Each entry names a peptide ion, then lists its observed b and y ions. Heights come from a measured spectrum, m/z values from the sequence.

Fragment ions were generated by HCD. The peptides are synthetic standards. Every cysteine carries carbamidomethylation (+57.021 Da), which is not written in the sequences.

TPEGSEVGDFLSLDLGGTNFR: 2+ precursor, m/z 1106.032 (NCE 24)
175.119 21 y1
436.230 17 y3
594.299 19 y5
601.246 24 b6
651.321 44 y6
700.315 18 b7
756.378 16 y14^2
764.405 40 y7
872.363 15 b9
879.432 49 y8
992.516 40 y9
1079.548 100 y10
1192.632 34 y11
1339.700 30 y12
1454.727 19 y13
1511.749 100 y14
1610.817 32 y15

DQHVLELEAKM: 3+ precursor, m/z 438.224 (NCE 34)
150.058 11 y1
240.614 1 b4^2
244.093 3 b2
278.153 45 y2
296.162 5 y5^2
297.156 2 b5^2
349.190 44 y3
361.677 2 b6^2
381.152 100 b3
478.233 37 y4
480.220 79 b4
535.289 1 y9^2
591.317 23 y5
593.304 39 b5
720.360 5 y6
722.347 33 b6
833.444 1 y7
835.431 2 b7

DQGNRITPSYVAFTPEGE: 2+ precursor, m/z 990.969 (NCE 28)
148.060 2 y1
205.082 1 y2
244.093 1 b2
334.124 4 y3
431.177 100 y4
485.241 1 b9^2
532.225 28 y5
566.773 7 b10^2
571.258 2 b5
616.307 11 b11^2
651.826 11 b12^2
679.293 2 y6
684.342 3 b6
725.360 2 b13^2
750.330 3 y7
775.884 5 b14^2
785.390 14 b7
824.410 1 b15^2
849.399 1 y8
969.475 2 b9
1012.462 1 y9
1132.538 8 b10
1196.547 2 y11
1231.607 13 b11
1302.644 14 b12
1449.712 16 b13
1550.760 31 b14
1737.844 1 y16

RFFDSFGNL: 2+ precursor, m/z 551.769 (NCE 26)
132.102 36 y1
246.145 22 y2
303.166 10 y3
304.177 6 b2
327.156 3 b5^2
400.690 5 b6^2
429.201 17 b7^2
450.235 3 y4
451.245 12 b3
486.222 4 b8^2
566.272 30 b4
653.304 90 b5
800.373 97 b6
857.394 100 b7
971.437 92 b8

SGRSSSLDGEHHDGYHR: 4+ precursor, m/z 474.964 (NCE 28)
145.061 1 b2
156.593 1 y2^2
175.119 7 y1
194.601 1 b4^2
238.117 1 b5^2
266.635 3 y4^2
281.633 1 b6^2
301.162 2 b3
307.807 2 y7^3
312.178 4 y2
338.175 1 b7^2
369.829 9 y9^3
388.194 2 b4
392.678 6 y6^2
395.688 3 b8^2
408.171 9 y10^3
445.866 3 y11^3
455.864 1 b13^3
461.207 19 y7^2
474.871 1 b14^3
474.876 1 y12^3
475.226 20 b5
525.729 3 y8^2
532.263 13 y4
554.239 48 y9^2
557.250 1 b11^2
562.258 55 b6
584.931 1 y15^3
603.939 4 y16^3
611.753 100 y10^2
625.779 1 b12^2
647.290 10 y5
668.295 13 y11^2
675.342 7 b7
683.293 2 b13^2
711.803 4 b14^2
711.811 4 y12^2
755.327 1 y13^2
784.349 11 y6
790.369 4 b8
793.335 1 b15^2
847.390 1 b9
921.407 1 y7
976.433 1 b10
1113.492 1 b11

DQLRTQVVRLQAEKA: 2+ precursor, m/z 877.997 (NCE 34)
218.150 9 y2
244.093 100 b2
347.193 2 y3
357.177 17 b3
418.230 3 y4
513.278 7 b4
546.288 2 y5
548.815 5 b9^2
614.326 2 b5
659.372 3 y6
669.386 4 b11^2
704.905 2 b12^2
742.384 2 b6
769.426 18 b13^2
815.473 3 y7
820.484 91 y14^2
833.473 39 b14^2
841.453 6 b7
914.542 4 y8
940.521 6 b8
1141.669 4 y10
1242.716 7 y11

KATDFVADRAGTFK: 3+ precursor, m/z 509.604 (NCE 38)
147.113 100 y1
200.139 29 b2
282.145 1 b5^2
294.181 38 y2
301.187 6 b3
340.198 11 y6^2
395.229 6 y3
397.711 1 y7^2
416.214 14 b4
433.230 9 y8^2
452.250 7 y4
482.764 13 y9^2
502.762 2 b9^2
523.287 7 y5
538.280 1 b10^2
556.298 25 y10^2
563.282 9 b5
566.791 4 b11^2
613.812 11 y11^2
617.315 4 b12^2
662.351 6 b6
664.336 15 y12^2
679.389 20 y6
690.849 5 b13^2
699.854 11 y13^2
733.388 1 b7
794.416 16 y7
865.453 79 y8
964.521 38 y9
1111.589 18 y10
1226.616 15 y11
1233.622 1 b12
1327.664 1 y12

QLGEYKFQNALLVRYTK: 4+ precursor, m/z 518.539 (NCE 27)
147.113 13 y1
242.150 8 b2
248.160 1 y2
284.166 1 y4^2
299.171 2 b3
333.700 1 y5^2
390.242 7 y6^2
402.572 1 y10^3
446.784 11 y7^2
451.594 5 y11^3
482.303 8 y8^2
494.293 16 y12^3
539.324 22 y9^2
548.647 60 y13^3
567.325 4 y4
591.661 6 y14^3
603.354 9 y10^2
610.668 100 y15^3
642.348 5 b16^3
648.363 10 y16^3
666.393 9 y5
676.888 18 y11^2
740.935 3 y12^2
779.477 10 y6
822.467 3 y13^2
866.441 2 b7
892.561 4 y7
1077.641 1 y9

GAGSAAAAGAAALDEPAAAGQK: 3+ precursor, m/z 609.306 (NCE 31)
129.066 15 b2
147.113 28 y1
186.087 8 b3
321.682 28 y7^2
332.193 15 y3
403.230 20 y4
474.267 15 y5
545.304 19 y6
571.296 14 y12^2
614.289 12 b9
642.357 100 y7
685.326 20 b10
756.363 30 b11
771.400 18 y8
827.401 24 b12
849.426 8 y20^2
886.427 53 y9
999.511 15 y10
1070.548 9 y11

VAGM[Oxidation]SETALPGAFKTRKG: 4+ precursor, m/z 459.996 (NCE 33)
171.113 4 b2
197.131 1 y5^3
204.134 1 y2
228.134 4 b3
295.193 1 y5^2
321.191 6 y9^3
360.235 2 y3
368.727 3 y6^2
375.170 4 b4
404.245 5 y7^2
432.756 12 y8^2
461.283 9 y4
462.202 2 b5
481.283 100 y9^2
537.825 11 y10^2
573.343 5 y11^2
589.378 8 y5
591.244 1 b6
623.867 5 y12^2
688.388 1 y13^2
692.292 1 b7
731.904 1 y14^2
736.446 8 y6
763.329 1 b8
807.484 3 y7
864.505 9 y8
961.558 17 y9
1074.642 1 y10